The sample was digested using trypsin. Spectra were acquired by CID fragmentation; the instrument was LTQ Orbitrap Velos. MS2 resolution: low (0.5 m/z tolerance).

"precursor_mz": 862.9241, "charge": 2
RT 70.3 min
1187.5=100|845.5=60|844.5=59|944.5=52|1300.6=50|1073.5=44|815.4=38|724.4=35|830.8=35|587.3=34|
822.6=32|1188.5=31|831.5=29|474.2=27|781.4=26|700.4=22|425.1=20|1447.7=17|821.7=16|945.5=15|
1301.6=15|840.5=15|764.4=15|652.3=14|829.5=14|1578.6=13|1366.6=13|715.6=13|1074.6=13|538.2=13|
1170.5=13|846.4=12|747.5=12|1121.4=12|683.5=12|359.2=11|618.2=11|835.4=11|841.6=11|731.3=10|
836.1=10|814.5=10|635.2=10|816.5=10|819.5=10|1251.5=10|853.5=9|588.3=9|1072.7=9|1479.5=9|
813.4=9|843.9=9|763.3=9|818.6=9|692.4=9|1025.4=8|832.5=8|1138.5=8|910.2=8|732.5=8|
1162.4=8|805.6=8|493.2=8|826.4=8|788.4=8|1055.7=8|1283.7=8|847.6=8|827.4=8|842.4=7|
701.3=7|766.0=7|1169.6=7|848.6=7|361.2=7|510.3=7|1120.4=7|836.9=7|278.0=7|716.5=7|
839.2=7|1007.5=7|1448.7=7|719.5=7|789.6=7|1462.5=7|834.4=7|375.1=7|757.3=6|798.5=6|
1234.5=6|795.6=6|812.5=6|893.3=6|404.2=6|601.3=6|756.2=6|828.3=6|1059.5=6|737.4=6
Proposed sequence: YNM[Oxidation]LNEEDILDIVK
Est. probability: 99%
PTMs: oxidation on M3; Formula: C75H121N17O27S; Calculated monoisotopic mass: 1723.8339 Da; Precursor mass error: -0.1 ppm; Intensity explained: 54%; Backbone bonds with an ion: 12 of 13; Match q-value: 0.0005; Precursor neutral mass: 1723.834 Da
Marked peaks:
y3 +IVK: 359.2
y4 +D: 474.2
y5 +L: 587.3
y6 +I: 700.4
y7 +D: 815.4
y8 +E: 944.5
y9 +E: 1073.5
y10 +N: 1187.5
y11 +L: 1300.6
y12 +M[Oxidation]: 1447.7
y12^2+: 724.4
b2 +YN: 278.0
b3 +M[Oxidation]: 425.1
b4 +L: 538.2
b5 +N: 652.3
b7 +EE: 910.2
b8 +D: 1025.4
b9 +I: 1138.5
b10 +L: 1251.5
b11 +D: 1366.6
b12 +I: 1479.5
b13 +V: 1578.6
y10-H2O: 1169.6
y10-NH3: 1170.5
y11-NH3: 1283.7
b5-NH3: 635.2
b6-H2O: 763.3
b6-NH3: 764.4
b7-NH3: 893.3
b9-H2O: 1120.4
b9-NH3: 1121.4
b10-NH3: 1234.5
a4: 510.3
b6 or y13^2+: 781.4
y5 isotope: 588.3
y6 isotope: 701.3
y7 isotope: 816.5
y8 isotope: 945.5
y9 isotope: 1074.6
y10 isotope: 1188.5
y11 isotope: 1301.6
y12 isotope: 1448.7